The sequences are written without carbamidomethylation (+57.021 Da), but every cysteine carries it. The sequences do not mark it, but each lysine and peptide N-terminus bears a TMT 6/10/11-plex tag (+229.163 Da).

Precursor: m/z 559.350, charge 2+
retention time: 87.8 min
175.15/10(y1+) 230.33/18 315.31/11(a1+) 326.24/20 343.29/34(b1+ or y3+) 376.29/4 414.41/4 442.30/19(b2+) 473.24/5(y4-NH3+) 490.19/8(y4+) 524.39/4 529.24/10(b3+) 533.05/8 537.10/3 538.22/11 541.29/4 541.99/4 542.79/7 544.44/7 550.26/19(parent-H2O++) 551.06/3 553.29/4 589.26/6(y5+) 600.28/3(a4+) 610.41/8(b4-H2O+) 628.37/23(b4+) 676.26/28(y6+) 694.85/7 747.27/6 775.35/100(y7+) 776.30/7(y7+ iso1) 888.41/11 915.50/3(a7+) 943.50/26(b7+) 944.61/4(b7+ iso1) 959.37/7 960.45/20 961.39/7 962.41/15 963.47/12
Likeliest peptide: LVSVFPAR
Match probability: 99%
PTMs: only the fixed ones
Monoisotopic mass: 1116.6858 Da
Share of listed intensity explained: 64%
Cleavages seen: 5 of 7
Protein: Plexin-D1 (Plxnd1, Q3UH93)
Position in protein: 360-367
Order taken from the database: F5-A7

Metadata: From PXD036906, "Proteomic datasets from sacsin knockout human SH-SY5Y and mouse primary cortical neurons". Taxon: Mus musculus. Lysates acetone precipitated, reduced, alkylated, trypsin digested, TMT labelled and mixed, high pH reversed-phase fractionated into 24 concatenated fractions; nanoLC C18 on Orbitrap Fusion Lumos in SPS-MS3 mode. Digest: trypsin. Tandem mass spectra were obtained by CID. MS2 resolution: low (0.5 m/z tolerance).